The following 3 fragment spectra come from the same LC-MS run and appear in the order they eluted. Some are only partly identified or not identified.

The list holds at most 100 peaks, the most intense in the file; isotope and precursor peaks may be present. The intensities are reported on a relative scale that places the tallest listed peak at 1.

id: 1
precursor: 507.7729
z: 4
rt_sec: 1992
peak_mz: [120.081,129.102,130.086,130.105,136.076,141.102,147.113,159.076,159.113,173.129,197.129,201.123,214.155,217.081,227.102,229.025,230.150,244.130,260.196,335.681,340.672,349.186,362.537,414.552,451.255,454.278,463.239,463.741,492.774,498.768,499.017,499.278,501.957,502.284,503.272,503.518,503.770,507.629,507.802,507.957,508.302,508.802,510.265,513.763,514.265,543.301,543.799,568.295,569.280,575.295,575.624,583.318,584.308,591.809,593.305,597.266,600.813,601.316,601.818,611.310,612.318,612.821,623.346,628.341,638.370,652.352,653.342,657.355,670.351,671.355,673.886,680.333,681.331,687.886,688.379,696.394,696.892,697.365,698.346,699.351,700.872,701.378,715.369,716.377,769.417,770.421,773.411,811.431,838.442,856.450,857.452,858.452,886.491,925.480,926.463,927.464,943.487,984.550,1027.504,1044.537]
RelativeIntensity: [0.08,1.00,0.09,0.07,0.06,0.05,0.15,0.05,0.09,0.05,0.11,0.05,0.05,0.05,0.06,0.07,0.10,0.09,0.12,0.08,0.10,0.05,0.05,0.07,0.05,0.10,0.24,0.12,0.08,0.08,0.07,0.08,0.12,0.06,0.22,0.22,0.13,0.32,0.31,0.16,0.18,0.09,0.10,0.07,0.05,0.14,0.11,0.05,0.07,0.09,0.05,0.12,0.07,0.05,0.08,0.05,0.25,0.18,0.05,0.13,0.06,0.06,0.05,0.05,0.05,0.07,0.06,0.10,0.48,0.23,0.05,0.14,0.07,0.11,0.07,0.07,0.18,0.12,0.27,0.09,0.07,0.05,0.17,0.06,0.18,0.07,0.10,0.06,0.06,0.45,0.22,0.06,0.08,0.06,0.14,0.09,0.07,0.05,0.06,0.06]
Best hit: QIRETSLDTKSVSEGHLK (probable, 90%)
Theoretical neutral mass: 2027.0647 Da
Share of listed intensity explained: 66%
Cleavages seen: 12 of 17
Stretches of unproven order: Q1-T5, G15-H16
Fragment annotation: 129.102 is y1-H2O; 130.086 is y1-NH3; 130.105 is y1-H2O isotope; 147.113 is y1; 173.129 is internal SL-CO; 201.123 is internal SL; 214.155 is a2; 217.081 is internal DT; 230.150 is internal TK; 260.196 is y2; 335.681 is y6++; 349.186 is b6-H2O++; 362.537 is y10+++; 454.278 is y4; 463.239 is b8-H2O++; 463.741 is b8-H2O++ isotope; 492.774 is y9++; 503.272 is p-H2O++++; 503.518 is p-NH3++++; 503.770 is p-NH3++++ isotope; 510.265 is b4-NH3; 513.763 is b9-H2O++; 514.265 is b9-H2O++ isotope; 543.301 is y10++; 543.799 is y10++ isotope; 583.318 is y5; 591.809 is y11-H2O++; 600.813 is y11++; 601.316 is y11++ isotope; 601.818 is y11++ 2nd isotope; 611.310 is b5-NH3; 612.318 is b5-NH3 isotope; 628.341 is b5; 652.352 is y6-H2O; 657.355 is y12++; 670.351 is y6; 671.355 is y6 isotope; 697.365 is b6-H2O; 698.346 is b6-NH3; 699.351 is b6-NH3 isotope; 700.872 is y13++; 701.378 is y13++ isotope; 715.369 is b6; 716.377 is b6 isotope; 769.417 is y7; 770.421 is y7 isotope; 811.431 is b7-NH3; 838.442 is y8-H2O; 856.450 is y8; 857.452 is y8 isotope; 858.452 is y8 2nd isotope; 925.480 is b8-H2O; 926.463 is b8-NH3; 927.464 is b8-NH3 isotope; 943.487 is b8; 984.550 is y9; 1027.504 is b9-NH3; 1044.537 is b9

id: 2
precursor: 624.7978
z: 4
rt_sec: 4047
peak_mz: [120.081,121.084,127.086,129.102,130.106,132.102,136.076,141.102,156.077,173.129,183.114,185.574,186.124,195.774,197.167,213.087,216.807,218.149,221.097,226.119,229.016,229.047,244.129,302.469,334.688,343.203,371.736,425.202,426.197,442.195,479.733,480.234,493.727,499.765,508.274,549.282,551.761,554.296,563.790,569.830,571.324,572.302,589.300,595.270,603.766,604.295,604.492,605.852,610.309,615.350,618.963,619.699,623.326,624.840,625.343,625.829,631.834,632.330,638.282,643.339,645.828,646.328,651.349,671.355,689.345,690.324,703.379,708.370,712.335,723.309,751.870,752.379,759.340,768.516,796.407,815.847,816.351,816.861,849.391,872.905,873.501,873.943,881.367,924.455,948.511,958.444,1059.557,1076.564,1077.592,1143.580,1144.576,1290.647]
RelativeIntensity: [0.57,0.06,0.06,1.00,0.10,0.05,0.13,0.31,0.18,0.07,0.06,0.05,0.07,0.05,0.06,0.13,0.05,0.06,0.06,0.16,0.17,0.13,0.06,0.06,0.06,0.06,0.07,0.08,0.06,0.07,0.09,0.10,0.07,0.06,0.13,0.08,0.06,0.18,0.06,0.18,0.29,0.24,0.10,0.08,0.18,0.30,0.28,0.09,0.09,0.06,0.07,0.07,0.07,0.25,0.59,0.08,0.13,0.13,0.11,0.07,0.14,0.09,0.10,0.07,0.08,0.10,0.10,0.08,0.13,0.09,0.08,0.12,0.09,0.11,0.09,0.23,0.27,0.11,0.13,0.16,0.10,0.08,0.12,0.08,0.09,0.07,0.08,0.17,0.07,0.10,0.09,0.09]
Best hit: KLRFPAEDE[Carbamidomethyl]FPDLSAHNNHMA (unlikely, 10%); alternatively KLRFPAE[Carbamidomethyl]DEFPDLSAHNNHMA (unlikely, 10%); alternatively KLRFPAED[Carbamidomethyl]EFPDLSAHNNHMA (unlikely, 10%)
These differ only in where the modification sits.
Fragment annotation for the first candidate: 120.081 is immonium F; 121.084 is immonium F isotope; 221.097 is y2; 563.790 is b9-NH3++; 572.302 is b9++; 603.766 is y11++; 645.828 is b10++; 646.328 is b10++ isotope; 723.309 is y6; 751.870 is b12++; 881.367 is y8; 1143.580 is b9; 1144.576 is b9 isotope; 1290.647 is b10

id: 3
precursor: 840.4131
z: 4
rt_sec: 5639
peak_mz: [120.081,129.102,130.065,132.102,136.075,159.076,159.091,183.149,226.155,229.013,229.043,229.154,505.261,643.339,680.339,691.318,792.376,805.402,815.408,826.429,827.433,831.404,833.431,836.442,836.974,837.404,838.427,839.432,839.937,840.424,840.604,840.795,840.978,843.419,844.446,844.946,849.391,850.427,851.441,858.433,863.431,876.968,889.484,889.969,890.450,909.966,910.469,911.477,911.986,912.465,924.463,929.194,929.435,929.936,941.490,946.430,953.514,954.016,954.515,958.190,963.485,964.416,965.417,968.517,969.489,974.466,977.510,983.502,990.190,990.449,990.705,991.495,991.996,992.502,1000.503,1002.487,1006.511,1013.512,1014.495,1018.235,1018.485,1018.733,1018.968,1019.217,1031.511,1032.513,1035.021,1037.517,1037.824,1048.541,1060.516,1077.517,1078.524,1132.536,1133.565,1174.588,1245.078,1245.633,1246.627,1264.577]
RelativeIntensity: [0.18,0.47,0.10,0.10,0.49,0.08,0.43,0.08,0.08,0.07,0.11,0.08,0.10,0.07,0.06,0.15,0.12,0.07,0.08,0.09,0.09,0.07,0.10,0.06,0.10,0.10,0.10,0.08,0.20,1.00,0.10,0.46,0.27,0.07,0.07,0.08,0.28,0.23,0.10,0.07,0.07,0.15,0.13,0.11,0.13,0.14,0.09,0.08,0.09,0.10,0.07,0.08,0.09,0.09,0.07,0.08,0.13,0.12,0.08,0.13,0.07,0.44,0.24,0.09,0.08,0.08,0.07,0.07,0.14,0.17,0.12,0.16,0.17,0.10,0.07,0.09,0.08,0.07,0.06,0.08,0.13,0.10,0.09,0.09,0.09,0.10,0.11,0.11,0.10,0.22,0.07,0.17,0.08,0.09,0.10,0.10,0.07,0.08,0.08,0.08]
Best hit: KQ[Deamidated]VYMSLPQGEKVQAMYIWIDGTGEGLRC[Carbamidomethyl] (possible, 50%)
Fragment annotation: 136.075 is immonium Y; 159.091 is immonium W; 505.261 is y4; 680.339 is y12-NH3++; 691.318 is y6; 792.376 is y7; 833.431 is b7-H2O; 836.442 is b15-NH3++; 837.404 is b21+++; 840.424 is p++++; 844.946 is b15++; 849.391 is y8; 851.441 is b7; 946.430 is y9-H2O; 964.416 is y9; 965.417 is y9 isotope; 983.502 is b17-NH3++; 1048.541 is b18++; 1077.517 is y10; 1078.524 is y10 isotope; 1133.565 is b10; 1245.633 is y22-H2O++

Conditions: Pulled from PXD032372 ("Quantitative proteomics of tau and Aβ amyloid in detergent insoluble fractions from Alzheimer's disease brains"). Organism of origin: Homo sapiens. 1% sarkosyl extraction of frontal cortex, 100,000g pellet, trypsin or Lys-N digestion, stable isotope labelled standards, label-free LC-MS/MS on Orbitrap. The sample: material: frontal cortex; clinical group: Alzheimer's disease. Protein digestion was performed with Lys-N. Fragmentation was carried out by HCD, with Orbitrap Eclipse as the instrument.